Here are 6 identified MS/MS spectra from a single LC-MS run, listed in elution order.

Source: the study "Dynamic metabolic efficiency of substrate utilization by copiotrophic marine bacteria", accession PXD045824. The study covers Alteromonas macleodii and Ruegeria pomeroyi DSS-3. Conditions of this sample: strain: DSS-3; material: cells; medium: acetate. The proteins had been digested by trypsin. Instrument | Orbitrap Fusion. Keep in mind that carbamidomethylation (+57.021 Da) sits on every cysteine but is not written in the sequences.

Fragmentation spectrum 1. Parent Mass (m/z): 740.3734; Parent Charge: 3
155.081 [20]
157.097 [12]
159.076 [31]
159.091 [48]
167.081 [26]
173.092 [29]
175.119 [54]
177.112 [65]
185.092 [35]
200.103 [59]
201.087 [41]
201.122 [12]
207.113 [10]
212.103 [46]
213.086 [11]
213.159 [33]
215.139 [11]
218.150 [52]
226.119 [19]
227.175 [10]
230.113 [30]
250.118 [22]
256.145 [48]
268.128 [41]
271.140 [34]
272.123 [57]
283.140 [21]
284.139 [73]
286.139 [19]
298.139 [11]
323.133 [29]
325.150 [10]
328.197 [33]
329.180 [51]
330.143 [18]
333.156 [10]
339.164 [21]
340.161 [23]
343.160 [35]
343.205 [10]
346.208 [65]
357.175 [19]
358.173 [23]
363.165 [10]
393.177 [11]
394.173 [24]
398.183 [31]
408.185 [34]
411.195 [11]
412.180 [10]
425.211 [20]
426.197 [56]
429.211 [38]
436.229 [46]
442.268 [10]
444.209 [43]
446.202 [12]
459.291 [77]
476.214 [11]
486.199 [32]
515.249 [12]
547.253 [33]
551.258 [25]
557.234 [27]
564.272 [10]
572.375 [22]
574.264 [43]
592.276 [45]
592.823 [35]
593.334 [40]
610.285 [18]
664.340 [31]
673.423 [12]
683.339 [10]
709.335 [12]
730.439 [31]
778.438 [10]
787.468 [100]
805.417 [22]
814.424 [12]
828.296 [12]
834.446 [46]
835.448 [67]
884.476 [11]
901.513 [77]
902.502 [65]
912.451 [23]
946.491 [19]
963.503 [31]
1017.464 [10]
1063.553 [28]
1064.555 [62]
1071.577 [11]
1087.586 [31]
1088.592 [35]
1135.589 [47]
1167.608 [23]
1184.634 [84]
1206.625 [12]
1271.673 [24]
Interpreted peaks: 218.150 [y2 +AK]; 346.208 [y3 +Q]; 459.291 [y4 +I]; 572.375 [y5 +I]; 673.423 [y6 +T]; 730.439 [y7 +G]; 787.468 [y8 +G]; 901.513 [y9 +N]; 1087.586 [y10 +W]; 1184.634 [y11 +P]; 592.823 [y11++]; 1271.673 [y12 +S]; 814.424 [y16++]; 159.076 [b2 +GT]; 230.113 [b3 +A]; 358.173 [b4 +Q]; 429.211 [b5 +A]; 592.276 [b6 +Y]; 201.122 [y2-NH3]; 328.197 [y3-H2O]; 329.180 [y3-NH3]; 442.268 [y4-NH3]; 884.476 [y9-NH3]; 1167.608 [y11-NH3]; 805.417 [y16-H2O++]; 212.103 [b3-H2O]; 340.161 [b4-H2O]; 411.195 [b5-H2O]; 412.180 [b5-NH3]; 574.264 [b6-H2O]; 1017.464 [b11-H2O]; 268.128 [internal PST-H2O]; 271.140 [internal AQA]; 286.139 [internal PST]; 330.143 [internal NGGT]; 357.175 [internal PSTA]; 363.165 [internal QAY]; 398.183 [internal PWN]; 444.209 [internal PSTAS]; 159.091 [imm. W]; 1088.592 [y10 isotope]
Ranking:
- GTAQAYPSTASPWNGGTIIQAK [99%]
Calculated mass: 2218.1018 Da | Error: -1.6 ppm | Matched intensity: 45% | Neutral mass: 2218.098 Da
Probable co-eluting peptide: AAEAATQGILDFNR/2 at m/z 738.87, with 175.119 [y1]; 272.123 [b3]; 343.160 [b4]; 436.229 [y3]; 515.249 [b6]; 551.258 [y4]; 664.340 [y5]; 834.446 [y7]; 1063.553 [y9]

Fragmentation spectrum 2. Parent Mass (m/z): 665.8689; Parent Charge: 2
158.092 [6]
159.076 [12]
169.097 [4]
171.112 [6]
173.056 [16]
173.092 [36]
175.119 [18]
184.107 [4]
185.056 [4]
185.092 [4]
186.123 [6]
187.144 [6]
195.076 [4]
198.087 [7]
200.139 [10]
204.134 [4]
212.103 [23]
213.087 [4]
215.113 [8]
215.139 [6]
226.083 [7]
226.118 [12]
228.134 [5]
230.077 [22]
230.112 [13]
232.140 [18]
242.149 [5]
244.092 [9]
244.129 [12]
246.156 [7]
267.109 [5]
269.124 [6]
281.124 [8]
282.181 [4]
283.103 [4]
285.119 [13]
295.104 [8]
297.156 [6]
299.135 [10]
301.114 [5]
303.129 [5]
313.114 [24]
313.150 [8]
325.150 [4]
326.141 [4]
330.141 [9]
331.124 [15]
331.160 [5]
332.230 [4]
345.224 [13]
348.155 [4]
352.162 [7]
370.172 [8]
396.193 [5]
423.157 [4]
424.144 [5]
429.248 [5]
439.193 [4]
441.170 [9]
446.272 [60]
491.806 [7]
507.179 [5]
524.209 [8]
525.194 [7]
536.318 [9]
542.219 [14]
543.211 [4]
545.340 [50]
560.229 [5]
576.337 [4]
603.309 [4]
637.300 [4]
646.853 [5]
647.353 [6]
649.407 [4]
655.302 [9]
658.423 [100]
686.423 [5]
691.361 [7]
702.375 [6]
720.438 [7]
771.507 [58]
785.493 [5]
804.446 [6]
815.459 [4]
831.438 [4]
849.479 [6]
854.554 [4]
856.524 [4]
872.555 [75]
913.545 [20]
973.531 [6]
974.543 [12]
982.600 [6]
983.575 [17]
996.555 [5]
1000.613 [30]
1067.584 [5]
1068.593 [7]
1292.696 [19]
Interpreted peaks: 175.119 [y1 +R]; 232.140 [y2 +G]; 345.224 [y3 +L]; 446.272 [y4 +T]; 545.340 [y5 +V]; 658.423 [y6 +L]; 771.507 [y7 +I]; 872.555 [y8 +T]; 1000.613 [y9 +Q]; 173.056 [b2 +DG]; 230.077 [b3 +G]; 331.124 [b4 +T]; 560.229 [b6 +QT]; 158.092 [y1-NH3]; 215.113 [y2-NH3]; 429.248 [y4-NH3]; 982.600 [y9-H2O]; 491.806 [y9-H2O++]; 313.114 [b4-H2O]; 441.170 [b5-H2O]; 542.219 [b6-H2O]; 655.302 [b7-H2O]; 303.129 [a4]; 159.076 [internal GT]; 171.112 [internal LG]; 187.144 [internal TI-CO]; 212.103 [internal TQ-H2O]; 215.139 [internal TI]; 230.112 [internal TQ]; 313.150 [internal TQT-H2O]; 331.160 [internal TQT]
Ranking:
- DGGTQTILVTLGR [99%]
Calculated mass: 1329.7252 Da | Error: -1.5 ppm | Matched intensity: 58% | Neutral mass: 1329.723 Da

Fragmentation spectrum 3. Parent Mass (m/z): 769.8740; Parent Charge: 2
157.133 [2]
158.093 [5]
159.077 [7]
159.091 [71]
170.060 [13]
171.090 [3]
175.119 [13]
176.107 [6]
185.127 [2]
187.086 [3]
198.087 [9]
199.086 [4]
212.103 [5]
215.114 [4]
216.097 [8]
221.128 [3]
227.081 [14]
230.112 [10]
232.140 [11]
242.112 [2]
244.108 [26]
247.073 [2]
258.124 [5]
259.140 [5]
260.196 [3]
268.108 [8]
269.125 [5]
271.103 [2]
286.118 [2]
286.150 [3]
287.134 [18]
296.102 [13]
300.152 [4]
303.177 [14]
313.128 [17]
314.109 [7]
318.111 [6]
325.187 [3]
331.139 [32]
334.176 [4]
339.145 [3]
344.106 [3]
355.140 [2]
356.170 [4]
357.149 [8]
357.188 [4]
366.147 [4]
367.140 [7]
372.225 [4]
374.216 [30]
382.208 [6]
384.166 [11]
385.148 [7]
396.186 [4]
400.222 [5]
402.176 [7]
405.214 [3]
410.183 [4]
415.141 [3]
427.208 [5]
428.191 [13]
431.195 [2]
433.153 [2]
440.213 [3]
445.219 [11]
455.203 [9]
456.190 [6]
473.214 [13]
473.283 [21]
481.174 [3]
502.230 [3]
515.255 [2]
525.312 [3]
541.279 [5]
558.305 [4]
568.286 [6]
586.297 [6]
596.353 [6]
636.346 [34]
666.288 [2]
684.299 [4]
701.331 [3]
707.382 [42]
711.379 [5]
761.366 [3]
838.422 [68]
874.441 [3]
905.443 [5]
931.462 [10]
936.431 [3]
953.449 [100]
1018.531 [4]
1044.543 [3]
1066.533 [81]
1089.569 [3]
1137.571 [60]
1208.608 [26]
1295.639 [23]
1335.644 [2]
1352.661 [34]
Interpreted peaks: 175.119 [y1 +R]; 232.140 [y2 +G]; 303.177 [y3 +A]; 374.216 [y4 +A]; 473.283 [y5 +V]; 636.346 [y6 +Y]; 707.382 [y7 +A]; 838.422 [y8 +M]; 953.449 [y9 +D]; 1066.533 [y10 +L]; 1137.571 [y11 +A]; 1208.608 [y12 +A]; 1295.639 [y13 +S]; 1352.661 [y14 +G]; 244.108 [b2 +WG]; 331.139 [b3 +S]; 402.176 [b4 +A]; 473.214 [b5 +A]; 586.297 [b6 +L]; 701.331 [b7 +D]; 158.093 [y1-NH3]; 215.114 [y2-NH3]; 286.150 [y3-NH3]; 357.188 [y4-NH3]; 936.431 [y9-NH3]; 1335.644 [y14-NH3]; 313.128 [b3-H2O]; 384.166 [b4-H2O]; 455.203 [b5-H2O]; 568.286 [b6-H2O]; 445.219 [a5]; 558.305 [a6]; 761.366 [prec-NH3++]; 157.133 [internal AL-CO]; 159.077 [internal SA]; 185.127 [internal AL]; 198.087 [internal GSA-H2O]; 212.103 [internal SAA-H2O]; 216.097 [internal GSA]; 230.112 [internal SAA]; 247.073 [internal DM]; 287.134 [internal GSAA]; 300.152 [internal ALD]; 318.111 [internal DMA]; 334.176 [internal AYV]; 366.147 [internal MAY]; 405.214 [internal AYVA]; 431.195 [internal ALDM]; 481.174 [internal DMAY]; 159.091 [imm. W]
Ranking:
- WGSAALDMAYVAAGR [99%]
Calculated mass: 1537.7347 Da | Error: -0.8 ppm | Matched intensity: 78% | Neutral mass: 1537.733 Da

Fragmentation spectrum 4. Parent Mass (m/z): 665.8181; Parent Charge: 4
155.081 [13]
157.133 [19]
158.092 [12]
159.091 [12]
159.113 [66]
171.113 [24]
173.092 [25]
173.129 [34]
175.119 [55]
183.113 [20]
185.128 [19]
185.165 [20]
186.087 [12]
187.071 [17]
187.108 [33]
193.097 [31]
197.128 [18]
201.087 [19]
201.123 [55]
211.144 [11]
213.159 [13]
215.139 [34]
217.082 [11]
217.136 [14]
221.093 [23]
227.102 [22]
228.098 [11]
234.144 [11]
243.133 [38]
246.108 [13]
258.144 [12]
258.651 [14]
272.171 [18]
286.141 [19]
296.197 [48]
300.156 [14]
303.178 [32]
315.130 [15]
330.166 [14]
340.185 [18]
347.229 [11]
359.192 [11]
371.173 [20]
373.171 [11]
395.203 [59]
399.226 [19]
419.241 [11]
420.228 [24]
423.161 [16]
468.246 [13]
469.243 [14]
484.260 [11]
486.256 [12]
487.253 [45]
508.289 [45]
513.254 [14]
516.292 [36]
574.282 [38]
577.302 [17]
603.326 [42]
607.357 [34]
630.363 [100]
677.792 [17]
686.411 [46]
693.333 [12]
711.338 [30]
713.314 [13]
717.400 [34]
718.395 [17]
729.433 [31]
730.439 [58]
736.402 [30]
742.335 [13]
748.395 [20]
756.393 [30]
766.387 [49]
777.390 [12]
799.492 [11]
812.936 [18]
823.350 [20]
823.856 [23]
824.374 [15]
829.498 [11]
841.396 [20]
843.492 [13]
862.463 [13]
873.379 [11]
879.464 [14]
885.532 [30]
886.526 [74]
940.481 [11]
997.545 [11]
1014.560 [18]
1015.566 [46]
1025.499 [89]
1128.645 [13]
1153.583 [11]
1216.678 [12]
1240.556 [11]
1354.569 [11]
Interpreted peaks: 487.253 [y4]; 574.282 [y5 +S]; 711.338 [y6 +H]; 1240.556 [y11]; 1354.569 [y12 +N]; 677.792 [y12++]; 713.314 [y13++ +A]; 823.350 [y15++ +GY]; 187.108 [b2 +SV]; 1015.566 [b10]; 258.144 [y2-H2O]; 373.171 [y3-NH3]; 469.243 [y4-H2O]; 693.333 [y6-H2O]; 997.545 [b10-H2O]; 159.113 [a2]; 823.856 [y15++ isotope]
Ranking:
- SVLGLDSMLVGYANDDDAIHSPNEK [90%]
Calculated mass: 2659.2436 Da | Error: -0.1 ppm | Matched intensity: 17% | Neutral mass: 2659.243 Da
Probable co-eluting peptide: AENLDGAAVVVISSAIKPGNPELDGAR/4 at m/z 666.60, with 175.119 [y1]; 201.087 [b2]; 303.178 [y3]; 315.130 [b3]; 742.335 [b8]; 1025.499 [y10]

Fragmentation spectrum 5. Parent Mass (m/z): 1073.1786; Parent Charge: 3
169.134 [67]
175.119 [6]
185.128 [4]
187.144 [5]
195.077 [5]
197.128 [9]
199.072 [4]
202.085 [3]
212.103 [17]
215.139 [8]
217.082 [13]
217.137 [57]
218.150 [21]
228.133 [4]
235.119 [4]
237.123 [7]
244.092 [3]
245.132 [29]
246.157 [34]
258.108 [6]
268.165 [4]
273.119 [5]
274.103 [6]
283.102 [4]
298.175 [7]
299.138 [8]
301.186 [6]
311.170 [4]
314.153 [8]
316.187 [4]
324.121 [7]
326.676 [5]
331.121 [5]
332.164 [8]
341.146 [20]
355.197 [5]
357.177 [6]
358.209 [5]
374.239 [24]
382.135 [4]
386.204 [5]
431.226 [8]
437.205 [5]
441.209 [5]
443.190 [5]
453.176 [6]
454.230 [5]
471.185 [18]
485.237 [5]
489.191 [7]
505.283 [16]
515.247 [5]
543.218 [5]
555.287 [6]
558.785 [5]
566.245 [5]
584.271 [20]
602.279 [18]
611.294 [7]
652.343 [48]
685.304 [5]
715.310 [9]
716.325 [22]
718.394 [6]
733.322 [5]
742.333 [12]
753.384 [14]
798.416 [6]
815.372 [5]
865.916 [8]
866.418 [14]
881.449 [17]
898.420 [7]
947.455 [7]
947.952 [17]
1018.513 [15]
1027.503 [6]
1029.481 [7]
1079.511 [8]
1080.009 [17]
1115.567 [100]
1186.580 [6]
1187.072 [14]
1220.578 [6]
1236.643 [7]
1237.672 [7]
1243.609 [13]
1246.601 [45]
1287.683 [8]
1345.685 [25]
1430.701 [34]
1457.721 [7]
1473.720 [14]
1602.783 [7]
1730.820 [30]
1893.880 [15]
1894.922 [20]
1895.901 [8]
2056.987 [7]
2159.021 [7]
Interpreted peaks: 218.150 [y2 +AK]; 374.239 [y4 +GV]; 505.283 [y5 +M]; 718.394 [y7 +NV]; 881.449 [y8 +Y]; 1018.513 [y9 +H]; 1115.567 [y10 +P]; 1246.601 [y11 +M]; 1345.685 [y12 +V]; 1473.720 [y13 +Q]; 1602.783 [y14 +E]; 1730.820 [y16 +GA]; 865.916 [y16++]; 1893.880 [y17 +Y]; 2056.987 [y18 +Y]; 1079.511 [y19++ +T]; 1186.580 [y21++ +TL]; 245.132 [b2 +LM]; 332.164 [b3 +S]; 733.322 [b8]; 947.455 [b10 +IT]; 314.153 [b3-H2O]; 443.190 [b4-H2O]; 715.310 [b8-H2O]; 217.137 [a2]; 228.133 [internal GVA]; 244.092 [internal EGG]; 258.108 [internal GAE]; 273.119 [internal GGSA]; 274.103 [internal SEG]; 298.175 [internal TLT-H2O]; 316.187 [internal TLT]; 357.177 [internal EQV]; 611.294 [internal PHYNV]; 742.333 [internal PHYNVM]; 866.418 [y16++ isotope]; 1080.009 [y19++ isotope]; 1187.072 [y21++ isotope]
Ranking:
- LMSEGGSAITLTYYGAEQVMPHYNVMGVAK [99%]
Calculated mass: 3216.5294 Da | Error: -4.8 ppm | Matched intensity: 48% | Neutral mass: 3216.514 Da

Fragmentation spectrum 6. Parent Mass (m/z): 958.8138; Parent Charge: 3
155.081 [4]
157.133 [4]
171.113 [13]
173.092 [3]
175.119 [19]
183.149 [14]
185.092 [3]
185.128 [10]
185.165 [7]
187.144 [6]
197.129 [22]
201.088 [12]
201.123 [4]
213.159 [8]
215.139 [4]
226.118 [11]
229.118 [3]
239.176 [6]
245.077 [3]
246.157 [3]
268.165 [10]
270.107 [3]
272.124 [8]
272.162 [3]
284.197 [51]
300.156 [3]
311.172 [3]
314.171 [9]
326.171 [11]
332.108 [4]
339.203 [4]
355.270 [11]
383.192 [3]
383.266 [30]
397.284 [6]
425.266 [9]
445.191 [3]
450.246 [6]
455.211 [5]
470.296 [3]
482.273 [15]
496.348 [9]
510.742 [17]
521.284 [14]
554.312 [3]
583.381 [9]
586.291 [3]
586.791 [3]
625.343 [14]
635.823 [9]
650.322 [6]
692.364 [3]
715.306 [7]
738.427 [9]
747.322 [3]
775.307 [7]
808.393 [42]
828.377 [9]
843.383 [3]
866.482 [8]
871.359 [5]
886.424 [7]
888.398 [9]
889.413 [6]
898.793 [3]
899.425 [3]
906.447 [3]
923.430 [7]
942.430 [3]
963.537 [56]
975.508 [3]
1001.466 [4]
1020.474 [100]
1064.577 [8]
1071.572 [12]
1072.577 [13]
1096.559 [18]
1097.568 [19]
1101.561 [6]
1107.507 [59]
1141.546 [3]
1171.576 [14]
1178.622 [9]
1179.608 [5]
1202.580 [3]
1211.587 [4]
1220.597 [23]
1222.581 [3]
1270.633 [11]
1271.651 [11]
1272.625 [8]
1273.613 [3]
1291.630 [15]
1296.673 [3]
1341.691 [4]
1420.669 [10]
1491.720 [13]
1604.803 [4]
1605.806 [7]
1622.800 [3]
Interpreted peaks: 175.119 [y1 +R]; 246.157 [y2 +A]; 450.246 [y4 +GF]; 521.284 [y5 +A]; 650.322 [y6 +E]; 808.393 [y8 +GT]; 923.430 [y9 +D]; 1020.474 [y10 +P]; 510.742 [y10++]; 1107.507 [y11 +S]; 1220.597 [y12 +L]; 1291.630 [y13 +A]; 1420.669 [y14 +E]; 1491.720 [y15 +A]; 1604.803 [y16 +I]; 171.113 [b2 +GI]; 284.197 [b3 +I]; 383.266 [b4 +V]; 496.348 [b5 +L]; 583.381 [b6 +S]; 1171.576 [b12]; 1270.633 [b13 +V]; 1202.580 [y12-H2O]; 1273.613 [y13-H2O]; 355.270 [a4]; 157.133 [internal IA-CO]; 173.092 [internal AE-CO]; 185.092 [internal SP]; 185.128 [internal IA]; 185.165 [internal IV-CO]; 201.088 [internal AE]; 201.123 [internal LS]; 213.159 [internal IV]; 270.107 [internal PDG]; 272.124 [internal AEA]; 272.162 [internal ALS]; 314.171 [internal IAE]; 1605.806 [y16 isotope]
Ranking:
- GIIVLSGNDACAVIAEALSPDGTEAGFAR [99%]
Calculated mass: 2873.4229 Da | Error: -1.2 ppm | Matched intensity: 55% | Neutral mass: 2873.420 Da
Probable co-eluting peptide: LTAPLDEMEIKPSPQFIDALTDDLNTPGAIAELHR/4 at m/z 958.74, with 215.139 [b2]; 425.266 [y3]; 625.343 [y5]; 738.427 [y6]; 866.482 [y8]; 963.537 [y9]; 1178.622 [y11]